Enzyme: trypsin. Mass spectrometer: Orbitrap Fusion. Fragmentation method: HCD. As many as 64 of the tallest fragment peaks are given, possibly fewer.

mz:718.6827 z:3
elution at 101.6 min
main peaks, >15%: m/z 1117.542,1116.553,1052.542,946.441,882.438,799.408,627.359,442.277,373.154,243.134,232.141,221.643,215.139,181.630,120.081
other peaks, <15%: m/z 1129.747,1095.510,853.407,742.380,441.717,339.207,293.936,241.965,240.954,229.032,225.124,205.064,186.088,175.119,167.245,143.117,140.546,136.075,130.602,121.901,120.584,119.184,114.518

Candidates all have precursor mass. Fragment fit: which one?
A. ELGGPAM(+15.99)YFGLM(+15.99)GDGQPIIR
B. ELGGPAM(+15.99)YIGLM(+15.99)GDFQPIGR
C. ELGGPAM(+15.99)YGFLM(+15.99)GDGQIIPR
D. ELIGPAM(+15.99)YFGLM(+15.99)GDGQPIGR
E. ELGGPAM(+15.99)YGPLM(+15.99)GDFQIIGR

Result: D, ELIGPAM(+15.99)YFGLM(+15.99)GDGQPIGR. Series b and y, matched ions: 2 for A, 5 for B, 2 for C, 11 for D and 3 for E.

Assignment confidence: 99%
Annotated peaks: 120.081 = immonium F; 136.075 = immonium Y; 175.119 = y1; 186.088 = internal-GQ; 205.064 = internal-M(+15.99)G; 215.139 = a2; 221.643 = y4^2; 225.124 = b2-18; 232.141 = y2; 243.134 = b2; 373.154 = internal-GPAM(+15.99); 442.277 = y4; 627.359 = y6; 742.380 = y7; 799.408 = y8; 882.438 = y9-64; 946.441 = y9; 1052.542 = y11-64; 1095.510 = b10; 1116.553 = y11